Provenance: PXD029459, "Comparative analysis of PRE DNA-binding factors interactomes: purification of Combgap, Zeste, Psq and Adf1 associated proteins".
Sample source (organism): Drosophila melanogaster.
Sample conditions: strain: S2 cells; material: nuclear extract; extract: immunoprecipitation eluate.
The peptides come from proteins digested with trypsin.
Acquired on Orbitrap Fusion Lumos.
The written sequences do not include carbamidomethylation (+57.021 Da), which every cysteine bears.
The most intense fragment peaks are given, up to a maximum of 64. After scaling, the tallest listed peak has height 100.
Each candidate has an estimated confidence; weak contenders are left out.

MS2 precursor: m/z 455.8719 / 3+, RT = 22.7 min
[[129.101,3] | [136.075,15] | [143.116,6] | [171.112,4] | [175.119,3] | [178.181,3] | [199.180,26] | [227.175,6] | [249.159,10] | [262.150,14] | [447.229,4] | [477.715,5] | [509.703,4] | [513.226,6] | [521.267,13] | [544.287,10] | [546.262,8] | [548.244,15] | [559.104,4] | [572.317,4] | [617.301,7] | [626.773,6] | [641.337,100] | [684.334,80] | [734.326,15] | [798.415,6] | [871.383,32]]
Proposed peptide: IYAM[+15.9949]HWGNDSR (prob. 0.99)
PTMs: oxidation on M4 | Calculated monoisotopic mass: 1364.5932 Da | Share of listed intensity explained: 29% | Bond coverage: 7 of 10 | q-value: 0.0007 | Protein: Guanine nucleotide-binding protein subunit beta-1 (Gbeta13F, P26308) | Residues: 58-68 | Organism: Drosophila melanogaster
Fragment assignments:
y1	175.119
y2	262.150
y5	548.244
y6	734.326
y7	871.383
y8 2+	509.703
y10 2+	626.773
y8-CH4SO 2+	477.715
a2	249.159
imm Y	136.075